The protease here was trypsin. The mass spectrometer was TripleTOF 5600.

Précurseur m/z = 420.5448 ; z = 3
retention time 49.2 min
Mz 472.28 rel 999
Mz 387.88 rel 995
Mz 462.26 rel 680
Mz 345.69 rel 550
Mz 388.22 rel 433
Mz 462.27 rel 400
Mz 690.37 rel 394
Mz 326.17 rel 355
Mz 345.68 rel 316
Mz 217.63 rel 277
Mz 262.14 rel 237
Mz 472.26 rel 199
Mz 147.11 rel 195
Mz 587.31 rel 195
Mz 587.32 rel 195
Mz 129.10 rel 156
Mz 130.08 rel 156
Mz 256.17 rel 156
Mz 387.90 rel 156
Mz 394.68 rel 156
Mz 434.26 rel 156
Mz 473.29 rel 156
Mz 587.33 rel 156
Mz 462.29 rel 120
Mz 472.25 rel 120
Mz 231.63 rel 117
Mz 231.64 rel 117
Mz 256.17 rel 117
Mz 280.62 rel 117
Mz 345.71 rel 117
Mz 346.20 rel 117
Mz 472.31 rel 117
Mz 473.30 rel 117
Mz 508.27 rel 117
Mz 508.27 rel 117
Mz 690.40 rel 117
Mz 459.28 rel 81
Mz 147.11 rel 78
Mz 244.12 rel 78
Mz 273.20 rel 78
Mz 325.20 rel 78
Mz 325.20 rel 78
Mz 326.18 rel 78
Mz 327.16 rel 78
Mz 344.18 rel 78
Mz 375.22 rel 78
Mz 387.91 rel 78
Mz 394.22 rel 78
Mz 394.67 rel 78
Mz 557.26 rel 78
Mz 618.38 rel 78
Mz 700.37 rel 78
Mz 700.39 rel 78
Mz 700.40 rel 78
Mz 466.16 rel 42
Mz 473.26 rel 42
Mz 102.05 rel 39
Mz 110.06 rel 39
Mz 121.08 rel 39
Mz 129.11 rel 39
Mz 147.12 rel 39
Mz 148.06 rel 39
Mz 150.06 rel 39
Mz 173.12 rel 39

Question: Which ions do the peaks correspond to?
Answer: y1 +K = 147.11; y2 +D = 262.14; y3 +L = 375.22; y4 +P = 472.28; y5 +D = 587.31; y6 +L = 700.39; b2 +RV = 256.17; b4++ +S[Phospho]H = 280.62; b6++ +LD = 394.68; b9++ +PLD = 557.26; b3-H3PO4 = 325.20; b4-H3PO4 = 462.26; b4-H3PO4++ = 231.64; b6-H3PO4 = 690.37; b6-H3PO4++ = 345.69; b7-H3PO4++ = 394.22; b9-H3PO4++ = 508.27; precursor-H3PO4+++ = 387.88

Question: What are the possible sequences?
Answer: {"RVS[Phospho]HLDPLDK": "confident"}

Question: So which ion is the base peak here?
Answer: It is y4 at m/z 472.28: the last 4 residues (PLDK), charge 1+.

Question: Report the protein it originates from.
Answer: Negatively light-regulated protein (CHLRE_06g307200v5, A8IMV0), residues 85 to 94.

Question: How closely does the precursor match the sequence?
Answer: The calculated m/z is 420.5430, so the error is +4.3 ppm.

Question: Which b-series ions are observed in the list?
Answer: b2, b4, b6 and b9.